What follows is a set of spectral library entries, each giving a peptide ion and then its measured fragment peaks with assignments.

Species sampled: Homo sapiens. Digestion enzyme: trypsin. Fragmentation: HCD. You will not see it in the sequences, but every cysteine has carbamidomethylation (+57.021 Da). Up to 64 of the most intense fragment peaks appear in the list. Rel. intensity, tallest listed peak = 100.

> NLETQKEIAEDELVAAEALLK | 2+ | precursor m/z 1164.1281
(129.102 44) (y1-18)
(147.113 31) (y1)
(175.119 17)
(200.139 65) (a2)
(201.087 19) (int(AE))
(228.134 100) (b2)
(230.113 32) (int(TQ))
(231.097 17) (int(ET))
(232.075 18)
(239.150 15)
(240.134 32)
(257.160 17) (int(QK))
(260.196 56) (y2)
(272.124 31) (int(AAE))
(343.161 23) (int(AAEA))
(345.159 23)
(357.176 64) (b3)
(358.208 18) (int(TQK))
(371.156 34)
(373.280 33) (y3)
(391.128 26)
(440.213 27) (b4-18)
(444.317 57) (y4)
(456.245 16)
(458.223 35) (b4)
(462.164 45)
(487.250 19) (int(ETQK))
(557.238 16)
(558.240 23)
(568.271 15) (b5-18)
(573.360 33) (y5)
(575.249 20)
(586.282 22) (b5)
(636.345 38)
(644.397 38) (y6)
(657.308 19)
(700.830 77) (b12^2)
(715.434 55) (y7)
(728.345 20)
(757.372 41) (b13^2)
(806.906 18) (b14^2)
(814.503 21) (y8)
(825.409 22) (b7-18)
(826.398 19) (b7-17)
(843.420 67) (b7)
(879.431 19)
(956.503 40) (b8)
(1007.526 16)
(1027.538 23) (b9)
(1056.629 17) (y10)
(1120.611 29)
(1171.658 20) (y11)
(1300.698 26) (y12)
(1336.683 40)
(1371.735 61) (y13)
(1400.651 20) (b12)
(1435.752 31)
(1484.818 35) (y14)
(1513.735 16) (b13)
(1582.821 16)
(1613.858 36) (y15)
(1639.842 61)
(1741.954 17) (y16)
(1752.924 29)
How sure: firm